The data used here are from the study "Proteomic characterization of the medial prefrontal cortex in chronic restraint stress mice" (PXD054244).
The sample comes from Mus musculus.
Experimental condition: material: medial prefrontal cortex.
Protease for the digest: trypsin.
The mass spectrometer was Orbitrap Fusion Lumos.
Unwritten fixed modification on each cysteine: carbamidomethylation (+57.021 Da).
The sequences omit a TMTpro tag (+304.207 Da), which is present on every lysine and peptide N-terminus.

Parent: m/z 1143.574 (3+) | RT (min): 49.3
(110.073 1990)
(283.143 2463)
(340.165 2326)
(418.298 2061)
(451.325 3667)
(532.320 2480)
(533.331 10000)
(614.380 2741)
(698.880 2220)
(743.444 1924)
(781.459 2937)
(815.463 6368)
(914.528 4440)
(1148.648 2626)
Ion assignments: 451.325 is y1; 614.380 is y2; 743.444 is y3; 418.298 is b1; 533.331 is b2; 815.463 is b5; 914.528 is b6; 1148.648 is b8; 283.143 is internal PGQ; 340.165 is internal GPNA; 110.073 is imm. H
Best hit: LDPGQVYASGPNAWDTAVHDASEEYK
Probability correct: 0.90
Other possibilities: none
Mods: only the fixed ones
Theoretical neutral mass: 3427.6818 Da
Intensity explained: 84%
Backbone bonds with an ion: 8 of 25
Protein: Transmembrane protein 222 (Tmem222, Q8BVA2)